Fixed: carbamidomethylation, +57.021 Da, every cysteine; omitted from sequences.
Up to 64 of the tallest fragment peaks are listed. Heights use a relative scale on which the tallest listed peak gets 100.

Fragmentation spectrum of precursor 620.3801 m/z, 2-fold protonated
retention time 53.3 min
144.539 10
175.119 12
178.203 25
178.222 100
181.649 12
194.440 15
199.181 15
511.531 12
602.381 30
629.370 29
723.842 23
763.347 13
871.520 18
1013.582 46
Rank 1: LLAAK[GG]NINLR
Confidence: fairly high
Alternative assignments: none
PTMs: a diglycine remnant of ubiquitin on K5
Theoretical neutral mass: 1238.7459 Da
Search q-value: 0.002
Measured neutral mass: 1238.746 Da
Residues whose order the peaks leave open: N6-L9
Fragment ions:
144.539 10 "none"
175.119 12 "y1"
178.203 25 "none"
178.222 100 "none"
181.649 12 "none"
194.440 15 "none"
199.181 15 "a2"
511.531 12 "none"
602.381 30 "none"
629.370 29 "y5"
723.842 23 "none"
763.347 13 "none"
871.520 18 "y6"
1013.582 46 "y8"

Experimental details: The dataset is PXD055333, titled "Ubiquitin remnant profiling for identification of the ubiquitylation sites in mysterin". The sample was obtained from Homo sapiens. Recorded for this sample: strain: HEK293T; material: cells; extract: K-ε-GG ubiquitin remnant peptide enrichment. The digestion used trypsin. Note that the data were acquired on Orbitrap Fusion Lumos with HCD fragmentation.